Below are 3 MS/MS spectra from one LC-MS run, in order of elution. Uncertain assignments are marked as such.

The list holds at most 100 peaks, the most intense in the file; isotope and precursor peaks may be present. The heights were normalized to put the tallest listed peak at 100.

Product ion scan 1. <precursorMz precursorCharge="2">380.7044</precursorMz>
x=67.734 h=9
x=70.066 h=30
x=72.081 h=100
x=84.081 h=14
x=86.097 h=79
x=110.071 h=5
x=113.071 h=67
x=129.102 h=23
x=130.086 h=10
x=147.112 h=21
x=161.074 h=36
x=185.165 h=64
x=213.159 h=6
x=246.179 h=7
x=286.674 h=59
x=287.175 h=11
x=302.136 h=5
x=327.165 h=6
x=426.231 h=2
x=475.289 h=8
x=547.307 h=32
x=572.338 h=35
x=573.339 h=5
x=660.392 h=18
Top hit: GMPTGAVK
Confidence: confident
Molecular formula: C32H57N9O10S | Backbone bonds with an ion: 4 of 7 | Stretches of unproven order: G1-M2, T4-A6
Ion assignments: 72.081 V immonium, 286.674 y6 2+, 161.074 a2, 572.338 y6, 70.066 P immonium, 129.102 y1-H2O, 147.112 y1, 84.081 K-NH3 immonium, 287.175 y6 2+ iso1, 130.086 y1-NH3, 475.289 y5, 246.179 y2, 327.165 PTGA internal, 573.339 y6 iso1, 426.231 PTGAV internal

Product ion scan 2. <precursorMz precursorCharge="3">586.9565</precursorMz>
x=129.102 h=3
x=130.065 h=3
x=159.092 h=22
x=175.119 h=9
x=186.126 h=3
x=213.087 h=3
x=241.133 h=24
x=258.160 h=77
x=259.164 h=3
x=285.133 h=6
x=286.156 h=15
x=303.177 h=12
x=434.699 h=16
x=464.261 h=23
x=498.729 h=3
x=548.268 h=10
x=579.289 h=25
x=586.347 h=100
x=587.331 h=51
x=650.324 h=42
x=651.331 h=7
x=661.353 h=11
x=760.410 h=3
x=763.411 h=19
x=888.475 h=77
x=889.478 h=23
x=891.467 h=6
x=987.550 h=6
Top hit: HFKENPDQLADAFAR
Confidence: confident
Molecular formula: C78H115N23O24 | Backbone bonds with an ion: 7 of 14 | Stretches of unproven order: H1-F2, K3-D7, A12-A14
Ion assignments: 650.324 y6, 579.289 y5, 464.261 y4, 763.411 y7, 434.699 b7 2+, 175.119 y1, 651.331 y6 iso1, 891.467 y8, 285.133 b2, 498.729 b8 2+
Probably mixed in: WVGAVLSAENK, charge 2, m/z 587.32; its peaks: 286.156 b2, 548.268 y5, 661.353 y6, 888.475 y9, 987.550 y10

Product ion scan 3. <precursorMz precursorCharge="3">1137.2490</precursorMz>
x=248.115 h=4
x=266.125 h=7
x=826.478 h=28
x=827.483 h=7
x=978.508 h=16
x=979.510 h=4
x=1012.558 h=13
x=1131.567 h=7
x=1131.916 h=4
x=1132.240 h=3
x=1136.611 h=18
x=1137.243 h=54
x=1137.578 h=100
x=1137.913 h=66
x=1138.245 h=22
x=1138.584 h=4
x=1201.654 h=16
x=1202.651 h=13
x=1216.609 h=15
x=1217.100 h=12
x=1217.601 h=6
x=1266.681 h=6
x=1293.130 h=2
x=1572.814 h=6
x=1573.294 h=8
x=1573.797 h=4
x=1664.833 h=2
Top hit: HGAPLQGAFVPVSENGALLDTDAHWPLQLAER
Confidence: possible
Ion assignments: 1137.578 prec 3+ iso1, 1137.913 prec 3+ iso2, 1137.243 prec 3+, 826.478 y7, 1138.245 prec 3+ iso3, 978.508 b10, 1216.609 y22 2+, 1012.558 y8, 1217.100 y22 2+ iso1, 266.125 b3, 827.483 y7 iso1, 1131.567 prec-NH3 3+, 1572.814 y29 2+, 1217.601 y22 2+ iso2, 979.510 b10 iso1, 248.115 b3-H2O, 1664.833 y14

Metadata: The sample material stems from Pseudomonas putida KT2440. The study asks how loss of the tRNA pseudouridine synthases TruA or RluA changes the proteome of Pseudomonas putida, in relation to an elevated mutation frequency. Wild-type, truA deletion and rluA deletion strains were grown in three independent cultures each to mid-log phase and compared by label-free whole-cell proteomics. Sample details: strain: PaW85 (KT2440 isogenic); material: whole cells; genotype: wild type; medium: M9 glucose + casamino acids; time: mid-log phase. enzyme=trypsin. The mass spectrometer used for acquisition was LTQ Orbitrap XL.